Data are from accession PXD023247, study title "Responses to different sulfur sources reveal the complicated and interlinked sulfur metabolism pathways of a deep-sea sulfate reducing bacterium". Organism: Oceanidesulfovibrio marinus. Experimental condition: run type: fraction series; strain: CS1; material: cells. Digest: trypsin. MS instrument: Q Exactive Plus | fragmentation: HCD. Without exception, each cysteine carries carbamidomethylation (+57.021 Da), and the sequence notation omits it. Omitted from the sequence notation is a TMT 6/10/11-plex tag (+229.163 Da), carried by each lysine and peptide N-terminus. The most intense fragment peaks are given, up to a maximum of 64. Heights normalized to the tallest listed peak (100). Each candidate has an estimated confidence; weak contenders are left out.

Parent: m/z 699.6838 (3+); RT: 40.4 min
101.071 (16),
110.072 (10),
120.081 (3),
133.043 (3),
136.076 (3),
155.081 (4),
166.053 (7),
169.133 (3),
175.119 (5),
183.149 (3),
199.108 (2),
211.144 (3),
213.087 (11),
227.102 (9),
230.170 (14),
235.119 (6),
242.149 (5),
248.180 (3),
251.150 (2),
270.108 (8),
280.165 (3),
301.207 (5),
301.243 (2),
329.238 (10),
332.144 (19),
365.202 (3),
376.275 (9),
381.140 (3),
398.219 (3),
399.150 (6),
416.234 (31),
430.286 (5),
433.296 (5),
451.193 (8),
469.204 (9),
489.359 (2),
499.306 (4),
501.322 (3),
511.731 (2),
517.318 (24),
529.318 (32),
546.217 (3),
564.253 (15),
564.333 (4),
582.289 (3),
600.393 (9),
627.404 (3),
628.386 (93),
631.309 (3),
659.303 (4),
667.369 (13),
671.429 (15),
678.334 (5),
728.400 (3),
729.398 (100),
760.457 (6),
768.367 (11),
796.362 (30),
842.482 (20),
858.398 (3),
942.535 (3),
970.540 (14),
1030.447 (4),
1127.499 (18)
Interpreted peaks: 332.144 [y3], 469.204 [y4], 582.289 [y5], 858.398 [y7], 1030.447 [y9], 1127.499 [y10], 564.253 [y10^2], 329.238 [b1], 430.286 [b2], 517.318 [b3], 729.398 [b5], 842.482 [b6], 970.540 [b7], 451.193 [y4-H2O], 499.306 [b3-H2O], 301.243 [a1], 270.108 [PGD internal], 398.219 [FLH internal], 399.150 [PGDE internal], 546.217 [PGDEF internal], 659.303 [PGDEFL internal], 101.071 [Q immonium], 110.072 [H immonium], 120.081 [F immonium], 230.170 [cleaved tag]
Ranked matches:
  VTSPDIQPGDEFLHPES - almost certain, 99%
Molecular formula: C90[13C]4H142N21[15N]O32
Calculated mass: 2096.0265 Da
Precursor mass error: +1.5 ppm
Intensity explained: 47%
Source protein: Efflux RND transporter periplasmic adaptor subunit (E8L03_17480, A0ABX6NKD8)
Position in protein: 333-349
Protein's organism: Oceanidesulfovibrio marinus
Residues the ladder does not order: P4-D5, G9-D10, E11-F12, P15-S17